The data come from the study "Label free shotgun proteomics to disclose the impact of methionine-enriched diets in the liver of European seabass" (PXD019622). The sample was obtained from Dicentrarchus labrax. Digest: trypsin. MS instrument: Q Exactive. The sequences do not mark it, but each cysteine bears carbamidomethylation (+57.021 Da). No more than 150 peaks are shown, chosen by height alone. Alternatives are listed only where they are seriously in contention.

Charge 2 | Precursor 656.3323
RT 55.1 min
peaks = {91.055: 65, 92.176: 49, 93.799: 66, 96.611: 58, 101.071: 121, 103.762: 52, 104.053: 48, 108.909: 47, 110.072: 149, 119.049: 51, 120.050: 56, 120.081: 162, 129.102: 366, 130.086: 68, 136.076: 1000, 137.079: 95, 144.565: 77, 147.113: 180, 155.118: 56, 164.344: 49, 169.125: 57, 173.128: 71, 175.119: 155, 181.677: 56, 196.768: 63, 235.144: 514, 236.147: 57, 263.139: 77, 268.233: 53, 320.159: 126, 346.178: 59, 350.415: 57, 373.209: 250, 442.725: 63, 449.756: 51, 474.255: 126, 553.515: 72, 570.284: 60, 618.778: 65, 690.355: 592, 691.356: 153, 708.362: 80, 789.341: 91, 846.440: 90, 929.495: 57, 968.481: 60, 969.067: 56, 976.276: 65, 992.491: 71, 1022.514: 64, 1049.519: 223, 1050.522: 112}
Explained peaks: {"147.113": "y1 +K", "373.209": "y3 +PE", "474.255": "y4 +T", "992.491": "y9", "1049.519": "y10 +G", "263.139": "b2 +YV", "320.159": "b3 +G", "129.102": "y1-H2O", "130.086": "y1-NH3", "235.144": "a2", "120.081": "F immonium", "136.076": "Y immonium", "137.079": "Y immonium isotope", "236.147": "a2 isotope", "1050.522": "y10 isotope"}
Candidates, best first:
1) YVGFGNTVTPEK (0.90)
Molecular formula: C60H90N14O19; Monoisotopic mass: 1310.6507 Da; Error: -0.5 ppm; Bonds covered: 5 of 11; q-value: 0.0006; From protein: ADP-ribosylation factor GTPase-activating protein 1 (arfgap1, A0A8C4DET1); Protein positions: 189-200; Residues the ladder does not order: Y1-V2, F4-V8, P10-E11